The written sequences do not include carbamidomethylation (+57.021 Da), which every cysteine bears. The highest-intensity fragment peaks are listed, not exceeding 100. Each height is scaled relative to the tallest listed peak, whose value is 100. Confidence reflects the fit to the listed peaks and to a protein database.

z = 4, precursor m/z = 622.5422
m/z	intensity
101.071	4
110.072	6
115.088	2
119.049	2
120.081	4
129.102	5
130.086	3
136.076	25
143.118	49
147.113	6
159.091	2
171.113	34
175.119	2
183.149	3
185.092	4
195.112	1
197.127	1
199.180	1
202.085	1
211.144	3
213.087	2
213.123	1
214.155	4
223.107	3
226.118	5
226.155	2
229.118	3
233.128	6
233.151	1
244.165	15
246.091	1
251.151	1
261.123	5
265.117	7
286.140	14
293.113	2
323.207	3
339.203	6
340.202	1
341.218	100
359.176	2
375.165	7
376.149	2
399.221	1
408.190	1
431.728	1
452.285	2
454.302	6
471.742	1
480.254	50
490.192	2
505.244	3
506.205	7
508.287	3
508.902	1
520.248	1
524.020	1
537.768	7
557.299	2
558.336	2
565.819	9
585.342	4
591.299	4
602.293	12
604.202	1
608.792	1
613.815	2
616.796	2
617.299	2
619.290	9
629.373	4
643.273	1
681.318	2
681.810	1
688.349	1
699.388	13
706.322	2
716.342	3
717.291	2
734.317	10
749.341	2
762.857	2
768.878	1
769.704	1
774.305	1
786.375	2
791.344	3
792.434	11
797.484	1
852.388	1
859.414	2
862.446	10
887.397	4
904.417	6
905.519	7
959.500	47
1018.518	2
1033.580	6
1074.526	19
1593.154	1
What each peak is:
Imm-Q: 101.071
Imm-H: 110.072
y1-H2O: 129.102
y1-NH3: 130.086
Imm-Y: 136.076
y1: 147.113
a2: 265.117
b2: 293.113
y6^2: 375.165
y3: 408.190
y4: 505.244
b12^3: 508.902
y5: 602.293
y6: 749.341
b12^2: 762.857
b6: 774.305
b7: 887.397
Suggested sequence: YEDTQHILCHLNITM(+15.99)PPCTK - 90%
Modified residues: oxidation on M15; Molecular formula: C106H167N29O34S3; Precursor error: +0.2 ppm; Share of listed intensity explained: 14%; Backbone bonds with an ion: 9 of 19; From protein: Ankyrin-1 (Ank1, Q02357); Residues: 1345-1364; Protein's organism: Mus musculus; Precursor neutral mass: 2486.140 Da; Residues whose order the peaks leave open: Y1-E2, D3-H6, L8-N12, I13-T14, C18-T19
Likely co-fragmented peptide: GLDPYNMLPPK, charge 2, m/z 622.82; its peaks: b2 171.113, y2 244.165, b3 286.140, y3 341.218, y4 454.302, y5 585.342, y6 699.388, b7 791.344, y7 862.446, y8 959.500, y9 1074.526

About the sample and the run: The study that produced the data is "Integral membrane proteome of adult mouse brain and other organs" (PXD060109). Species: Mus musculus. Experimental condition: genotype: wild type; material: spleen; extract: integral membrane fraction (carbonate-extracted); time: adult. The proteins were cleaved with trypsin.